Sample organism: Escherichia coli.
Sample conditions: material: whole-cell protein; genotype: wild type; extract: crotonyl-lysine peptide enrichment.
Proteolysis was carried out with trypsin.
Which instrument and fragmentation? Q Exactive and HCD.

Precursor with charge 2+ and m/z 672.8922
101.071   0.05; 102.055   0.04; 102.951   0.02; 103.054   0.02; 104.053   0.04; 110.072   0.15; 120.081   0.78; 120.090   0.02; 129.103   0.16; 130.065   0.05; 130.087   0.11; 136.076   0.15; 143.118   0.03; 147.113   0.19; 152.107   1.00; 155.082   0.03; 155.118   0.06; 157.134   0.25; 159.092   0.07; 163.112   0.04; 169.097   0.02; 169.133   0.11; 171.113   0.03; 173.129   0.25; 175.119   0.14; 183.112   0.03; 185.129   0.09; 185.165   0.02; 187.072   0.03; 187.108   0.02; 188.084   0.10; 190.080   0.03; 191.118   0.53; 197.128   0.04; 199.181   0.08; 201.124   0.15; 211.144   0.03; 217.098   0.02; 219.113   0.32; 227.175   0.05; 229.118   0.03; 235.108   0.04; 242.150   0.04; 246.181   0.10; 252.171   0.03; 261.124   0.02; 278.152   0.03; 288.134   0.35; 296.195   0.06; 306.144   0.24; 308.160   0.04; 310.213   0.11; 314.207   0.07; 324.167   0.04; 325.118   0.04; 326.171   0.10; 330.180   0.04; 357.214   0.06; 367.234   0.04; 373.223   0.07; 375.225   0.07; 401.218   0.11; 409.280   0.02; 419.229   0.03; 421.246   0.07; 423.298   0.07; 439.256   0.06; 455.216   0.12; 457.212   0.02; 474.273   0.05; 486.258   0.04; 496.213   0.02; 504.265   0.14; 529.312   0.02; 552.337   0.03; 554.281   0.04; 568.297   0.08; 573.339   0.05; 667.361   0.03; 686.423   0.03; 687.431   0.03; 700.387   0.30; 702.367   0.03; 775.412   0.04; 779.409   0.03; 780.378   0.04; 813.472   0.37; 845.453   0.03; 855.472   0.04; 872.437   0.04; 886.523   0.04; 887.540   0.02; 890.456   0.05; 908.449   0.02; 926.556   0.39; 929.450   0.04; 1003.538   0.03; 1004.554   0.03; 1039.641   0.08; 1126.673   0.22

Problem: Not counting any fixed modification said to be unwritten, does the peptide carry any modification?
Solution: Yes. To report: crotonylation on K7.

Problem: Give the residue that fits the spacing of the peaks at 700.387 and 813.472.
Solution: For a gap of 113.085, the match is leucine or isoleucine (L/I), with residue mass 113.084.

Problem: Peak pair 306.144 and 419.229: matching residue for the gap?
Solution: The step is 113.085; leucine or isoleucine (L/I) has residue mass 113.084 and matches it.

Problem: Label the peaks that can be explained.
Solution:
- 147.113: y1 +K
- 246.181: y2 +V
- 375.225: y3 +E
- 504.265: y4 +E
- 700.387: y5 +K[+68.0262]
- 813.472: y6 +L
- 926.556: y7 +L
- 1039.641: y8 +I
- 1126.673: y9 +S
- 219.113: b2 +AF
- 306.144: b3 +S
- 419.229: b4 +I
- 129.103: y1-H2O
- 130.087: y1-NH3
- 357.214: y3-H2O
- 486.258: y4-H2O
- 288.134: b3-H2O
- 401.218: b4-H2O
- 191.118: a2
- 278.152: a3
- 173.129: int SI-CO
- 183.112: int SI-H2O
- 199.181: int IL-CO
- 201.124: int SI
- 217.098: int FS-H2O
- 227.175: int IL
- 229.118: int EV
- 235.108: int FS
- 296.195: int SIL-H2O
- 308.160: int K[+68.0262]E-H2O
- 310.213: int LK[+68.0262]
- 314.207: int SIL
- 326.171: int K[+68.0262]E
- 421.246: int LK[+68.0262]E-H2O
- 423.298: int LLK[+68.0262]
- 439.256: int LK[+68.0262]E
- 455.216: int K[+68.0262]EE
- 552.337: int LLK[+68.0262]E
- 554.281: int K[+68.0262]EEV
- 568.297: int LK[+68.0262]EE
- 102.055: Imm-E
- 120.081: Imm-F

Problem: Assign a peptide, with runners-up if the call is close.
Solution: AFSILLK[+68.0262]EEVK
Posterior probability: 99%

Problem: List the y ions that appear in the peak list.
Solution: y1, y2, y3, y4, y5, y6, y7, y8 and y9.